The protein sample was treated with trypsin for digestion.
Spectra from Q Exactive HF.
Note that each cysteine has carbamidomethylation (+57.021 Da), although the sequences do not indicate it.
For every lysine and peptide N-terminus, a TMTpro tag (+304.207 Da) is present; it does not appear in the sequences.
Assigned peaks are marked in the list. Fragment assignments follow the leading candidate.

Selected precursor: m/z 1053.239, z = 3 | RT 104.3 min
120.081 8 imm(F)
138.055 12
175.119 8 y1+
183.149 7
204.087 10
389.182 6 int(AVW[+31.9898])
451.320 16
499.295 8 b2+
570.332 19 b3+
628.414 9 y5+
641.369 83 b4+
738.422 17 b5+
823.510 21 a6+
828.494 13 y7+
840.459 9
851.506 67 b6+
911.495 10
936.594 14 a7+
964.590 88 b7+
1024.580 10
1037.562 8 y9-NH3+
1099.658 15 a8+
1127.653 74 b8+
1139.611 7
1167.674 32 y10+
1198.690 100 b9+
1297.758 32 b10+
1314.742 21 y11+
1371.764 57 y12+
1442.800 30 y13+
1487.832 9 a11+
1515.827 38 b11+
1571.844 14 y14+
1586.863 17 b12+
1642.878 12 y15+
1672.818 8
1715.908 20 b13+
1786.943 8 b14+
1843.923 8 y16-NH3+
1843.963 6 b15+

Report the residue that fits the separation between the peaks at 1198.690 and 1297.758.
Gap: 99.068 | Match: valine (V) | Residue mass: 99.068

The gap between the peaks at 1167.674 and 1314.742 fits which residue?
A residue mass of 147.068, that of phenylalanine (F), matches the observed gap of 147.068.

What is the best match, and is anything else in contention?
1) GHAAPILYAVW[+31.9898]AEAGFLPEAELLNLR (90%)